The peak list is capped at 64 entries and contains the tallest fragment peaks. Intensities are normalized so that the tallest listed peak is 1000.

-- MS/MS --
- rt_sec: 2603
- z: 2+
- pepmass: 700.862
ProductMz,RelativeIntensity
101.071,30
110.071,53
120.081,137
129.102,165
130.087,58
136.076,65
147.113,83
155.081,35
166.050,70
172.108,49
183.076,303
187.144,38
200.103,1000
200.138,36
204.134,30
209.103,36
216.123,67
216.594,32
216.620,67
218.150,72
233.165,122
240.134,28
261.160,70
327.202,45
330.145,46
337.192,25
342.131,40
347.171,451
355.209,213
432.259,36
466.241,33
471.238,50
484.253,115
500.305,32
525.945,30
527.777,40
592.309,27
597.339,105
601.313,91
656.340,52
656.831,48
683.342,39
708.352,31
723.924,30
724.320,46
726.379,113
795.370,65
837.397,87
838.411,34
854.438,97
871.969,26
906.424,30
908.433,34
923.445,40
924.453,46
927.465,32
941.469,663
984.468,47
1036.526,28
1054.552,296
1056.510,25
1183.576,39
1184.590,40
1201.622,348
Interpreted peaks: y1 +K (147.11), y2 +A (218.15), y3 +H (355.21), y4 +E (484.25), y5 +L (597.34), y6 +E (726.38), y7 +Q (854.44), y8 +S (941.47), y8++ (471.24), y9 +L (1054.55), y9++ (527.78), y10 +F (1201.62), y10++ (601.31), b2 +AQ (200.10), b3 +F (347.17), b10 (1183.58), y1-H2O (129.10), y1-NH3 (130.09), y2-H2O (200.14), y4-H2O (466.24), y10-NH3 (1184.59), y10-H2O++ (592.31), y11-H2O++ (656.34), y11-NH3++ (656.83), b2-NH3 (183.08), b3-NH3 (330.15), a2 (172.11), int. HA (209.10), int. FL-CO (233.17), int. FL (261.16), imm(Q) (101.07), imm(H) (110.07), imm(F) (120.08)
Putative IDs:
1) AQFLSQELEHAK [99%]
Modifications: none | Theoretical neutral mass: 1399.7096 Da | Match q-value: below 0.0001 | From protein: Filamin A-interacting protein 1-like (Filip1l, Q6P6L0) | Position in protein: 668-679 | Precursor neutral mass: 1399.709 Da | Residues the ladder does not order: A1-Q2

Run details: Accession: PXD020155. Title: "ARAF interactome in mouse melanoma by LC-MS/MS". Organism(s): Mus musculus. Sample details: strain: NRAS-mutated mouse melanoma cells; material: cultured melanoma cells; medium: HAM F-12 with 10% fetal bovine serum; extract: anti-ARAF immunoprecipitation, on-bead tryptic digest. The protein sample was treated with trypsin for digestion. Which instrument and fragmentation? Q Exactive HF-X and HCD.